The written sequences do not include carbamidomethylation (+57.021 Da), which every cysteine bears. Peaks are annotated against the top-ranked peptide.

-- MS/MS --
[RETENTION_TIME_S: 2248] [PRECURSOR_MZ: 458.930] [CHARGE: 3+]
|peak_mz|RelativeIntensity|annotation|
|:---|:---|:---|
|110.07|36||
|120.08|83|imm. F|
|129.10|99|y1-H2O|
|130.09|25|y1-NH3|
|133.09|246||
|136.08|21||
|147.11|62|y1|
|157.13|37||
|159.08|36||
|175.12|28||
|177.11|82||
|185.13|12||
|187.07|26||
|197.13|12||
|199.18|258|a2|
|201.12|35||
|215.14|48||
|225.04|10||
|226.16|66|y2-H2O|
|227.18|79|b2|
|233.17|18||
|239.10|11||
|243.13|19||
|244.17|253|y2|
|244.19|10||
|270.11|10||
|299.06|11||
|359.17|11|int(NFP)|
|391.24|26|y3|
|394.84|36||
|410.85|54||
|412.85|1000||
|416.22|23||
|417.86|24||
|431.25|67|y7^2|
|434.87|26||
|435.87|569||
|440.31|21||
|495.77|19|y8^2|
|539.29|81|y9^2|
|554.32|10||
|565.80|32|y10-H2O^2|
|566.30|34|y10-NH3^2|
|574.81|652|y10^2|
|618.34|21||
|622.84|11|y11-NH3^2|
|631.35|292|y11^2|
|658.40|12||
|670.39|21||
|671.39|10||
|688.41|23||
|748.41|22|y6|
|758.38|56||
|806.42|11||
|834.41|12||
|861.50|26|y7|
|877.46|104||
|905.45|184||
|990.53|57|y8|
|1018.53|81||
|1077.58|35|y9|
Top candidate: ILASEIRSNFPK
Certainty: very high, 99%
Modifications: none; Monoisotopic mass: 1373.7667 Da; Explained intensity: 43%; Bond coverage: 9 of 11

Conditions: The sample comes from Homo sapiens. The proteins had been digested by trypsin. Fragmentation used: HCD.